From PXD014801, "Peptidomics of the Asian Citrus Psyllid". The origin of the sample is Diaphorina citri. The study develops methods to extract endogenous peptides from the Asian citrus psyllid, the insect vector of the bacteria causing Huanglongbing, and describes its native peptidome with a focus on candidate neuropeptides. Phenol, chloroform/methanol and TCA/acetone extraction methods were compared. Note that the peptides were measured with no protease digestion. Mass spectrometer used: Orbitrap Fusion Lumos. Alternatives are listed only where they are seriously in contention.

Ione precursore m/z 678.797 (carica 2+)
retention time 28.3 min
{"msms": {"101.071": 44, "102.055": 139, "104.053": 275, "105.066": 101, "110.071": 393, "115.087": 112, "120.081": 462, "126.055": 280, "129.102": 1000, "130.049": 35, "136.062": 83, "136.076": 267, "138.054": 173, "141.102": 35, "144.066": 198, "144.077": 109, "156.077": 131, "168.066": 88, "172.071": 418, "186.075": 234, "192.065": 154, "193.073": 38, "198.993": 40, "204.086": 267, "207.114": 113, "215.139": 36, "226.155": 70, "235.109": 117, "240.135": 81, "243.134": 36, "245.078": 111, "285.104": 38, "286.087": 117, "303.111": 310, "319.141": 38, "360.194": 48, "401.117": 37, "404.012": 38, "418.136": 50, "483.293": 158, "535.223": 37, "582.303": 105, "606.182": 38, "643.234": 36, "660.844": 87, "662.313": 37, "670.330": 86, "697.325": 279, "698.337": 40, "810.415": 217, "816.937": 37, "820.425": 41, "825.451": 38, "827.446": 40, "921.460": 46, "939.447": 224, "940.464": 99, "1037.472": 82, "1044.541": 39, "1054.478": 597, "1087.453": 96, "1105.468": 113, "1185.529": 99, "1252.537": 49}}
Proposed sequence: NGMDEIDRSSFS-[Amidated] (confidence 0.99)
Mods: amidation on the C-terminus; Calculated mass: 1355.5776 Da; Share of listed intensity explained: 49%; Bond coverage: 8 of 11; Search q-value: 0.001; Measured neutral mass: 1355.579 Da
Interpreted peaks: 105.066 (y1), 582.303 (y5), 697.325 (y6), 810.415 (y7), 939.447 (y8), 1054.478 (y9), 1185.529 (y10), 172.071 (b2), 303.111 (b3), 418.136 (b4), 1105.468 (b10), 1252.537 (b11), 921.460 (y8-H2O), 1037.472 (y9-NH3), 285.104 (b3-H2O), 286.087 (b3-NH3), 401.117 (b4-NH3), 643.234 (b6-NH3), 1087.453 (b10-H2O), 144.077 (a2), 207.114 (int. SF-CO), 215.139 (int. EI-CO), 235.109 (int. SF), 243.134 (int. EI), 245.078 (int. DE), 102.055 (imm(E)), 104.053 (imm(M)), 120.081 (imm(F))